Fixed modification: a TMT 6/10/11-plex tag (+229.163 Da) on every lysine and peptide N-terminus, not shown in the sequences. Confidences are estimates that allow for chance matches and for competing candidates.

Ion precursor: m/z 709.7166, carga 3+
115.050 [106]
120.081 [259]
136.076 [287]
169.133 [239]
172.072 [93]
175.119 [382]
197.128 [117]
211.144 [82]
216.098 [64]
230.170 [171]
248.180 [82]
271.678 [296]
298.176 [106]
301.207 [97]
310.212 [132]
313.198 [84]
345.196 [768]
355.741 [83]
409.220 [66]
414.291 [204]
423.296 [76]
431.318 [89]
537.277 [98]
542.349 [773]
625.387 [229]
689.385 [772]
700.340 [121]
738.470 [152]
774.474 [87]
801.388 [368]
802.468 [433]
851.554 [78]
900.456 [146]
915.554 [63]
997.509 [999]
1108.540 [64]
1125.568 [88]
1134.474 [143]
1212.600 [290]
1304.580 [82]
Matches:
1. ALQM[Oxidation]LLSQPVTYQAYR 0.99
Calculated mass: 2126.1397 Da
Precursor mass error: -5.5 ppm
Intensity explained: 73%
Source protein: BCL2 like 13 (BCL2L13, F6QLG3)
Taxon: Equus caballus
Measured neutral mass: 2126.128 Da
Ions assigned: Y immonium = 136.076 | internal PV-CO = 169.133 | y1 = 175.119 | internal PV = 197.128 | internal SQ = 216.098 | whole tag = 230.170 | internal PVT = 298.176 | b1 = 301.207 | y3 = 409.220 | b2 = 414.291 | y4 = 537.277 | b3 = 542.349 | b4-CH4SO = 625.387 | b4 = 689.385 | y5 = 700.340 | b5-CH4SO = 738.470 | a5 = 774.474 | y6 = 801.388 | b5 = 802.468 | b6-CH4SO = 851.554 | y7 = 900.456 | b6 = 915.554 | y8 = 997.509 | y9-NH3 = 1108.540 | y9 = 1125.568 | y10 = 1212.600

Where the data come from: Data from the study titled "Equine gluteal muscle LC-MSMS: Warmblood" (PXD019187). The analysed material came from Equus caballus. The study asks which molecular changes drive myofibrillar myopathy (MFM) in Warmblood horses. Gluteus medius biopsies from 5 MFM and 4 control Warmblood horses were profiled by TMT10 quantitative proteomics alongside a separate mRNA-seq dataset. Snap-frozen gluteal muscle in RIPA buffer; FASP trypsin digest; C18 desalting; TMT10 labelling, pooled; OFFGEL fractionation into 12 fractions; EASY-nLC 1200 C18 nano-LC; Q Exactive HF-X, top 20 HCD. The peptides result from digestion with trypsin.